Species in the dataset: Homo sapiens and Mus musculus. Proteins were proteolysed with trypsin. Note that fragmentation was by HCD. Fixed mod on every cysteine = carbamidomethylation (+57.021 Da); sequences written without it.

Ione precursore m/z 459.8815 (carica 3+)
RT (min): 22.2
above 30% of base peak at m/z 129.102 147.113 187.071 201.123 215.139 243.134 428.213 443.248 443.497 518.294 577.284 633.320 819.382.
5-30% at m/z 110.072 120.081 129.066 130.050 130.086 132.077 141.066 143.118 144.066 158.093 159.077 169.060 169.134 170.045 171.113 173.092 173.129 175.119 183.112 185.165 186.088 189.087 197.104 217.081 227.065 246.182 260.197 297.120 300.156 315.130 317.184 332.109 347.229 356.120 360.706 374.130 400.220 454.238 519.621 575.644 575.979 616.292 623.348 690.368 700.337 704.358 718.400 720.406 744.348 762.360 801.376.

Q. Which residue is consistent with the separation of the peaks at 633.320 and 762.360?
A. Peak-to-peak difference 129.040; matches glutamate (E), residue mass 129.043.

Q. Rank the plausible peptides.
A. LEGQMGEDGNSIK
Reliability: confident

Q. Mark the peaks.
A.
129.102,y1-H2O
130.086,y1-NH3
147.113,y1
215.139,a2
243.134,b2
260.197,y2
297.120,internal-EGQ-H2O
300.156,b3
315.130,internal-EGQ
347.229,y3
374.130,internal-DGNS
400.220,a4
428.213,b4
518.294,y5
616.292,y6-NH3
633.320,y6
744.348,y7-H2O
762.360,y7
801.376,y8-H2O
819.382,y8

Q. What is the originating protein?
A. Neural cell adhesion molecule 1 (NCAM1, P13591, Homo sapiens), residues 617 to 629; number of other genes with the same peptide: 2.